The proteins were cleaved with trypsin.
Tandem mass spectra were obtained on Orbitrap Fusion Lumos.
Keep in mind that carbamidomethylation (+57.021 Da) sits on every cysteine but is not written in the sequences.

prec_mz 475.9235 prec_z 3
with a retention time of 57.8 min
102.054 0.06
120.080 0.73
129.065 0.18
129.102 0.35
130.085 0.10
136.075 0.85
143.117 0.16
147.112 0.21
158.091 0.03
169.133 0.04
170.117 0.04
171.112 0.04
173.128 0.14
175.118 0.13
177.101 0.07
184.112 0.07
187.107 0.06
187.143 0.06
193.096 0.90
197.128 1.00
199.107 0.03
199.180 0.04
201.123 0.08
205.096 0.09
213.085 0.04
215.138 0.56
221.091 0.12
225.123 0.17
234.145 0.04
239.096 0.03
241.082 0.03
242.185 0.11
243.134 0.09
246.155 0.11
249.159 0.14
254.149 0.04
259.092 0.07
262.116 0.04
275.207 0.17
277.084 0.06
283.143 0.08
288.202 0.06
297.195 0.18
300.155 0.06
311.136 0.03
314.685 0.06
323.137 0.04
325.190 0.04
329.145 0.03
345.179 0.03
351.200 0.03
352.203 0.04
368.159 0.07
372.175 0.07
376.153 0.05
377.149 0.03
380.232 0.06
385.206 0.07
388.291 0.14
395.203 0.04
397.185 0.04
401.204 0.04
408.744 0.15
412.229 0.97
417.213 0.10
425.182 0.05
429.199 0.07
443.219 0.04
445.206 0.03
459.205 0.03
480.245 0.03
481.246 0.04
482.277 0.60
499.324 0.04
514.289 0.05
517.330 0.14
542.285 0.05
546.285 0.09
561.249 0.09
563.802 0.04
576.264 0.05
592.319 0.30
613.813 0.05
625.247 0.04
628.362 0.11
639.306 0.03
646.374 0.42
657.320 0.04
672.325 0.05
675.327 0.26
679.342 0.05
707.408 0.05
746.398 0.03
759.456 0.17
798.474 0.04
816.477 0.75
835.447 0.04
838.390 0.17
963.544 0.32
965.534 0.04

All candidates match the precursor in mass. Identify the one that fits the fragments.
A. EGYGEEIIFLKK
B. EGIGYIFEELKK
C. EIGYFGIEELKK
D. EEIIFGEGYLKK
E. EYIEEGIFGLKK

Answer: C
For the b and y ions, the match counts are 3 for A, 7 for B, 15 for C, 5 for D and 3 for E.

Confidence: 0.99
Interpreted peaks:
102.054 a1
120.080 imm(F)
129.102 y1-H2O
130.085 y1-NH3
136.075 imm(Y)
143.117 internal IG-CO
147.112 y1
171.112 internal IG
177.101 internal FG-CO
193.096 internal GY-CO
205.096 internal FG
215.138 a2
221.091 internal GY
225.123 b2-H2O
241.082 internal EE-H2O
242.185 internal LK
243.134 b2
259.092 internal EE
275.207 y2
283.143 internal YF-CO
300.155 b3
311.136 internal YF
314.685 y5-H2O^2
368.159 internal GYF
372.175 internal IEE
380.232 y6^2
388.291 y3
408.744 y7^2
425.182 internal GYFG
429.199 internal GIEE
445.206 b4-H2O
481.246 internal IGYF
482.277 y8^2
499.324 y4-H2O
517.330 y4
563.802 y9^2
592.319 y10^2
628.362 y5-H2O
646.374 y5
759.456 y6
798.474 y7-H2O
816.477 y7
963.544 y8